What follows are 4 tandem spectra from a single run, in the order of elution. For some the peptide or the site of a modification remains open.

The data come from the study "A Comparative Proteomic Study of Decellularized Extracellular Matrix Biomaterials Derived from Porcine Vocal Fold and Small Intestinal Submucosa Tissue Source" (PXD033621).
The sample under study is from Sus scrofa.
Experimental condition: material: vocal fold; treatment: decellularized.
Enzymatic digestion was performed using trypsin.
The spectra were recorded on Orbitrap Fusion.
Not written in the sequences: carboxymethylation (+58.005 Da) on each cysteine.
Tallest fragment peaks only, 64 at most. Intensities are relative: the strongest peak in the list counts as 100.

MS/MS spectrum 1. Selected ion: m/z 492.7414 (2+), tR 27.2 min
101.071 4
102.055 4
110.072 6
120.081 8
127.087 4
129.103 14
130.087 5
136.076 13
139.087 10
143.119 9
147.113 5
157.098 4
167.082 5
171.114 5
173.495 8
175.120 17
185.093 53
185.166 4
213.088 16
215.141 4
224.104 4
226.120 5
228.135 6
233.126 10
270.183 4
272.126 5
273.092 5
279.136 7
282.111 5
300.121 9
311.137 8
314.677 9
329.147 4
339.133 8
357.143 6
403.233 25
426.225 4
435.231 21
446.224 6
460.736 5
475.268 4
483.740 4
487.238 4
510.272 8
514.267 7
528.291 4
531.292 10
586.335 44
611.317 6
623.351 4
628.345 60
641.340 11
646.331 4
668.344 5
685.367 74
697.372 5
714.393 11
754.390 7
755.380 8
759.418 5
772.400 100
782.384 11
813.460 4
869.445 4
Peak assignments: no assignments
Rank 1: no reliable match

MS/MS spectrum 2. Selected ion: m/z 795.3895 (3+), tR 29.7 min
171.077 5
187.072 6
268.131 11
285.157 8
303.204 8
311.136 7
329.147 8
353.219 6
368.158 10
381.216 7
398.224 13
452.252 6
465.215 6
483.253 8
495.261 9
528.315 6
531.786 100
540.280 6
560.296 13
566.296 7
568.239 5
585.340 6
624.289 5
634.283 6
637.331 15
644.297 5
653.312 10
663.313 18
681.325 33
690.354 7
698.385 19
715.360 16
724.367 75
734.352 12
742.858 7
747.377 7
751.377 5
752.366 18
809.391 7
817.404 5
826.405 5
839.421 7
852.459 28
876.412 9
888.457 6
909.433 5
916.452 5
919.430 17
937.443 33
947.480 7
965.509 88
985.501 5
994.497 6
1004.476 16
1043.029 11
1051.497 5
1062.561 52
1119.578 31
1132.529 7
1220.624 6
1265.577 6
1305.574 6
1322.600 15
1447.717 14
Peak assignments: no assignments
Rank 1: unidentified

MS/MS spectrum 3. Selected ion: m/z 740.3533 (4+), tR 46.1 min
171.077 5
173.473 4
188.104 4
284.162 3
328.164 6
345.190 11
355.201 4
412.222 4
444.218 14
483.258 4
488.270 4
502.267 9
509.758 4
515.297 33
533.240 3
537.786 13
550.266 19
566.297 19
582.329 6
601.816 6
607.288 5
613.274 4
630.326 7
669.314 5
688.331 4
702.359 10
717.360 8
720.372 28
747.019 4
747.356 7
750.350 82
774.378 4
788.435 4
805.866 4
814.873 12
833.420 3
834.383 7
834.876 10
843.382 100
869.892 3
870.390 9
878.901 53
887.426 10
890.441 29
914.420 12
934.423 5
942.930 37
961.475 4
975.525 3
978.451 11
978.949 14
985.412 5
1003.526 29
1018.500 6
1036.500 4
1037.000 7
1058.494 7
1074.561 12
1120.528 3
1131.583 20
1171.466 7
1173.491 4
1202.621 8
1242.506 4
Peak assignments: no assignments
Rank 1: none found

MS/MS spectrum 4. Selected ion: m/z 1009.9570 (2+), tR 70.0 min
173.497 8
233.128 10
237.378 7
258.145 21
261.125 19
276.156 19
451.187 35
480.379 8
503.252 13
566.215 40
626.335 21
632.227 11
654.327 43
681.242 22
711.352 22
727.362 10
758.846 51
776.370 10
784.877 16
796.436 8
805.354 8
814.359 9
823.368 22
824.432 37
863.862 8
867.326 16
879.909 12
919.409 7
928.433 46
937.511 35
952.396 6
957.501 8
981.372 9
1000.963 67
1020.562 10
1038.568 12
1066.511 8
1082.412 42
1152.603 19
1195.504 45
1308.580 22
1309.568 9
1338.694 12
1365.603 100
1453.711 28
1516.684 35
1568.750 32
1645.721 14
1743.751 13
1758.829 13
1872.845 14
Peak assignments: no assignments
Rank 1: unknown